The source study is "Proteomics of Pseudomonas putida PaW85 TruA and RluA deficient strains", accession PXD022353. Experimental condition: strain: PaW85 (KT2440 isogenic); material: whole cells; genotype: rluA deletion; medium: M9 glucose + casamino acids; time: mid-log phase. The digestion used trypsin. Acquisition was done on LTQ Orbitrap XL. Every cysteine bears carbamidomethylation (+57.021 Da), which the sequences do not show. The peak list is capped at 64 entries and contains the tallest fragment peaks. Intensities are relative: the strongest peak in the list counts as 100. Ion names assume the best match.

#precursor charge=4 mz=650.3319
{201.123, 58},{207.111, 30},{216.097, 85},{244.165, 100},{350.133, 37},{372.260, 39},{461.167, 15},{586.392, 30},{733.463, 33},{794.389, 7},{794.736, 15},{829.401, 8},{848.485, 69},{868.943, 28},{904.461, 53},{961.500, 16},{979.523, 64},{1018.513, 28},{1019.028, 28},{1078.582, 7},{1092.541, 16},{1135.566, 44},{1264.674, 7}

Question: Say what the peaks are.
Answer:
| m/z | ion |
|---|---|
| 201.123 | b_2 |
| 216.097 | internal-SQ |
| 244.165 | y_2 |
| 350.133 | internal-SFD |
| 372.260 | y_3 |
| 586.392 | y_5 |
| 733.463 | y_6 |
| 848.485 | y_7 |
| 868.943 | y_15^2 |
| 904.461 | y_16^2 |
| 961.500 | y_8-H2O |
| 979.523 | y_8 |
| 1018.513 | y_18^2 |
| 1078.582 | y_9 |
| 1135.566 | y_20^2 |
| 1264.674 | y_11 |

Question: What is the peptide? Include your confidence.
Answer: ISQSFDIASKEQGEVMDFTLKPK
How sure: 99%